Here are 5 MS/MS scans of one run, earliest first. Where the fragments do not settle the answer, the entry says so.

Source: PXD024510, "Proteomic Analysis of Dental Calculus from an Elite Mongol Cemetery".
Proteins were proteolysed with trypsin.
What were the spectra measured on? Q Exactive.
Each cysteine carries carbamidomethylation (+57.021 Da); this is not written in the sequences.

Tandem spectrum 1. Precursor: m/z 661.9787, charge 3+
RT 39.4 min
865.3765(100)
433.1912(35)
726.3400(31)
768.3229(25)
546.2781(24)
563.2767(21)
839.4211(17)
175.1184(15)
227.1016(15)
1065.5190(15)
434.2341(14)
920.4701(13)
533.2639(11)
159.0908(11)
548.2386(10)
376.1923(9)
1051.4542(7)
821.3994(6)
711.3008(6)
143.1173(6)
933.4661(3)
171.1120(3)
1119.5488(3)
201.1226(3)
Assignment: KDEN(+0.98)GKFIWPGYGDNSR [0.90]
Calculated mass: 1982.9123 Da
Observed mass: 1982.914 Da
Residues the ladder does not order: K1-I8, G13-D14, N15-S16
Assigned peaks: 159.0908 imm(W) | 175.1184 y1 | 227.1016 b2-NH3 | 376.1923 y3 | 433.1912 y8^2 | 548.2386 y5 | 711.3008 y6 | 768.3229 y7 | 865.3765 y8 | 933.4661 b8 | 1051.4542 y9 | 1119.5488 b9

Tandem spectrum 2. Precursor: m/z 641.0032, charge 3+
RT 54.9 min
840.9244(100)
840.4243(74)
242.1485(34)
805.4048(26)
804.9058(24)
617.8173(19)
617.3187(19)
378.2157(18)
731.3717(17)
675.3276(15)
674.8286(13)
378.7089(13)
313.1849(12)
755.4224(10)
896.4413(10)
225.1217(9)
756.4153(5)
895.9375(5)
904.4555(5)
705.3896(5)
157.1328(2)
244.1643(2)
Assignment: IQAFLDSYLDGAAAQPKL [0.80]
Observed mass: 1919.988 Da
Assigned peaks: 225.1217 b2-NH3 | 242.1485 b2 | 313.1849 b3 | 378.2157 y8^2 | 617.3187 y12^2 | 617.8173 y12^2 isotope | 674.8286 y13^2 | 675.3276 y13^2 isotope | 731.3717 y14^2 | 755.4224 y8 | 804.9058 y15^2 | 805.4048 y15^2 isotope | 840.4243 y16^2 | 840.9244 y16^2 isotope | 895.9375 y17-NH3^2 | 896.4413 y17-NH3^2 isotope | 904.4555 y17^2

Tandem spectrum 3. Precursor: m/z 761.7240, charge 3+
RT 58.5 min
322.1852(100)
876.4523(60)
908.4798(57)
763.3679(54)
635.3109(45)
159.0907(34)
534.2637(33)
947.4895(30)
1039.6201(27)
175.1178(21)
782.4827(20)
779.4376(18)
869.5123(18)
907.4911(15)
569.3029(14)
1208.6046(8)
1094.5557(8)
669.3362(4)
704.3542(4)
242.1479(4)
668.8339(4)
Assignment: VDRPTPLQ(+0.98)WNQAIQTPDFR [0.90]; alternatively VDRPTPLQWN(+0.98)QAIQTPDFR [0.05]
Calculated mass: 2282.1444 Da
Observed mass: 2282.150 Da
Residues the ladder does not order: V1-T5, P6-L7, P16-D17
Assigned peaks, assuming the first: 159.0907 imm(W) | 175.1178 y1 | 242.1479 int. IQ | 322.1852 y2 | 534.2637 y4 | 569.3029 b5 | 635.3109 y5 | 668.8339 b11^2 | 669.3362 b11^2 isotope | 704.3542 b12^2 | 763.3679 y6 | 779.4376 b7 | 876.4523 y7 | 908.4798 b8 | 947.4895 y8 | 1094.5557 b9 | 1208.6046 b10

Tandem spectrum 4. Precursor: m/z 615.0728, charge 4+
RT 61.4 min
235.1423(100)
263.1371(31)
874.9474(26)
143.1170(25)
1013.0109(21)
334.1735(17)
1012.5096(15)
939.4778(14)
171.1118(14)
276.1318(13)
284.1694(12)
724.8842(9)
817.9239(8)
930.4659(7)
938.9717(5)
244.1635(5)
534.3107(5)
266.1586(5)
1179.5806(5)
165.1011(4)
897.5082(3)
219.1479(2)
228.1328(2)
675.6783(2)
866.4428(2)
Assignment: YVAVFQNWLRPAGASFDHLHK at M+1 [0.99]
Calculated mass: 2455.2549 Da
Observed mass: 2456.262 Da (M+1 peak)
Residues the ladder does not order: Y1-V2, L9-R10, P11-D17, H18-L19, H20-K21
Assigned peaks: 143.1170 int. VA-CO | 171.1118 int. VA | 235.1423 a2 | 263.1371 b2 | 266.1586 y2-H2O | 276.1318 int. FQ | 284.1694 y2 | 334.1735 b3 | 534.3107 y4 | 724.8842 y13^2 | 817.9239 y14^2 | 874.9474 y15^2 | 930.4659 y16-NH3^2 | 938.9717 y16^2 | 939.4778 y16^2 isotope | 1012.5096 y17^2 | 1013.0109 y17^2 isotope | 1179.5806 y11

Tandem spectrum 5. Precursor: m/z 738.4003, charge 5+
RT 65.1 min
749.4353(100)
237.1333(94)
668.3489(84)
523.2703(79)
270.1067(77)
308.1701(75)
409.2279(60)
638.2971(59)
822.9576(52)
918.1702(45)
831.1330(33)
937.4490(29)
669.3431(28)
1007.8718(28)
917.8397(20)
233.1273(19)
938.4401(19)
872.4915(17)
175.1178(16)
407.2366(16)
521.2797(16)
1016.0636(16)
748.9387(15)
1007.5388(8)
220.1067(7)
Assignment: VHAVNFPGDPYPIHIDATFVPLRPGLIIN(+0.98)NPHR [0.80]; alternatively VHAVNFPGDPYPIHIDATFVPLRPGLIINN(+0.98)PHR [0.10]
Observed mass: 3686.965 Da
Assigned peaks, assuming the first: 175.1178 y1 | 237.1333 b2 | 270.1067 int. PGD | 308.1701 b3 | 407.2366 b4 | 409.2279 y3 | 521.2797 b5 | 523.2703 y4 | 638.2971 y5 | 668.3489 b6 | 749.4353 y13^2 | 831.1330 y22^3 | 872.4915 y15^2 | 917.8397 y24^3 | 918.1702 y24^3 isotope | 937.4490 b9 | 1007.5388 y27^3 | 1016.0636 y18^2